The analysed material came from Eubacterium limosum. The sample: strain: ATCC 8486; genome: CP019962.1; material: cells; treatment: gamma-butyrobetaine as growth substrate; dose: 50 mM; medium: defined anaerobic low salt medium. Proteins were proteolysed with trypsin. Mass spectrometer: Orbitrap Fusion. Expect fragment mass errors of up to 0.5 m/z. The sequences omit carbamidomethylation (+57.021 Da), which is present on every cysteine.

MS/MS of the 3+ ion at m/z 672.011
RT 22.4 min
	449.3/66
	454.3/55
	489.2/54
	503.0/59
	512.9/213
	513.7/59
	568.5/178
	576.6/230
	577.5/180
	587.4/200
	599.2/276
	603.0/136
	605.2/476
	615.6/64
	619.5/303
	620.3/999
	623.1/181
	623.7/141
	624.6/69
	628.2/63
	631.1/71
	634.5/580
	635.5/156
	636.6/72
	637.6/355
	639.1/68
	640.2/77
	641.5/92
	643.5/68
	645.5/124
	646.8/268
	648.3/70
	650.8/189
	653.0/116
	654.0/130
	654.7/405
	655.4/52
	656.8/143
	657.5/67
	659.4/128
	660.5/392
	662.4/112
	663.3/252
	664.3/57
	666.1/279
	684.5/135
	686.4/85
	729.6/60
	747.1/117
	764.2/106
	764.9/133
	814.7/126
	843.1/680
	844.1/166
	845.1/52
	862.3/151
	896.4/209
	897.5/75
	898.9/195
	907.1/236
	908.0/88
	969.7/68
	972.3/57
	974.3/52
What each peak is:
* 587.4 = y5
* 686.4 = y6
* 896.4 = y8
* 512.9 = y9(2+)
* 634.5 = y11(2+)
* 814.7 = y14(2+)
* 843.1 = y15(2+)
* 907.1 = y16(2+)
* 605.2 = y16(3+)
* 648.3 = b6
* 862.3 = b8
* 972.3 = b9-H2O
* 764.2 = y13(2+) or b14(2+)
* 666.1 = precursor-H2O(3+)
* 897.5 = y8 iso1
Proposed sequence: SNQGTCVN[Deamidated]QKPLVVQGQR
How sure: 85%
Not ruled out: SNQGTCVNQ[Deamidated]KPLVVQGQR (prob. 5%)
Elemental formula: C82H140N28O29S
Explained intensity: 32%
Bonds covered: 10 of 17
Source protein: DNA-directed RNA polymerase subunit beta (rpoB, A0AAC9W5P9)
Protein's organism: Eubacterium limosum
Measured neutral mass: 2013.011 Da
Residues the ladder does not order: S1-N2, T5-C6, P11-L12, V14-R18